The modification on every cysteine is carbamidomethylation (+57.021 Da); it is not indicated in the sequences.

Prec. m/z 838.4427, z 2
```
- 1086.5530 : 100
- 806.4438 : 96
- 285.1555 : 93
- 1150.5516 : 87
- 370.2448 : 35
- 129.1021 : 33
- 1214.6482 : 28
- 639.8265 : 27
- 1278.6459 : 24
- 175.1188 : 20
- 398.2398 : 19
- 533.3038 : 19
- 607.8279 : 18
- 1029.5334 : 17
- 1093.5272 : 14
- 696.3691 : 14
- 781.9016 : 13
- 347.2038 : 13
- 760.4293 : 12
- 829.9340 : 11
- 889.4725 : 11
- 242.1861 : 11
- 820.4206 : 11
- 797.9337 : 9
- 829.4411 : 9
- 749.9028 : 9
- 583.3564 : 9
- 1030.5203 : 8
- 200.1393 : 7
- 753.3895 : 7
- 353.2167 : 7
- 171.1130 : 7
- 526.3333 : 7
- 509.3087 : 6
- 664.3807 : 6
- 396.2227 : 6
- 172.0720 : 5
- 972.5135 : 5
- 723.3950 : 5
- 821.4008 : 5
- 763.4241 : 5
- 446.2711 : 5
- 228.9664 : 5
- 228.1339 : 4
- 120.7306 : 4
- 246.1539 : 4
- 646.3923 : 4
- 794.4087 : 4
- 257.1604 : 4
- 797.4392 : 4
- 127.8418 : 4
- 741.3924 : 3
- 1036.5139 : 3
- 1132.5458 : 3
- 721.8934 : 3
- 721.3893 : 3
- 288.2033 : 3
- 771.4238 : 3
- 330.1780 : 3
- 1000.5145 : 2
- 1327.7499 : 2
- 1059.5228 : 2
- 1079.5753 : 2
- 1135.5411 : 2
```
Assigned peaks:
171.1130: b2
172.0720: internal-GN
175.1188: y1
200.1393: internal-NL-CO
228.1339: internal-NL
242.1861: internal-LK
246.1539: y2
257.1604: a3
285.1555: b3
330.1780: y3-NH3
347.2038: y3
370.2448: a4
398.2398: b4
446.2711: y4
509.3087: b5-NH3
526.3333: b5
533.3038: y5
583.3564: b6
607.8279: y12-CH4SO++
639.8265: y12++
646.3923: y6
696.3691: y13++
721.3893: y14-CH4SO++
721.8934: y14-CH4SO++ M+1
749.9028: y15-CH4SO++
753.3895: y14++
760.4293: y7
781.9016: y15++
806.4438: parent-CH4SO++
829.4411: parent-H2O++
829.9340: parent-NH3++
889.4725: y8
972.5135: y9-CH4SO
1029.5334: y10-CH4SO
1036.5139: y9
1086.5530: y11-CH4SO
1093.5272: y10
1132.5458: y11-H2O
1150.5516: y11
1214.6482: y12-CH4SO
1278.6459: y12
Ranking:
* IGNLKGGM[Oxidation]ENISVTAR, near certain
Elemental formula: C69H122N22O24S
Calculated mass: 1674.8723 Da
Intensity explained: 85%
Bond coverage: 15 of 15
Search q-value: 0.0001
Precursor neutral mass: 1674.871 Da
Order not fixed by the main ion series: none

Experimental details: Experimental condition: organism: Metallosphaera javensis; material: whole cells; treatment: none (host monoculture). Digestion enzyme: trypsin. The instrument was Orbitrap Exploris 480, and the fragmentation method was HCD.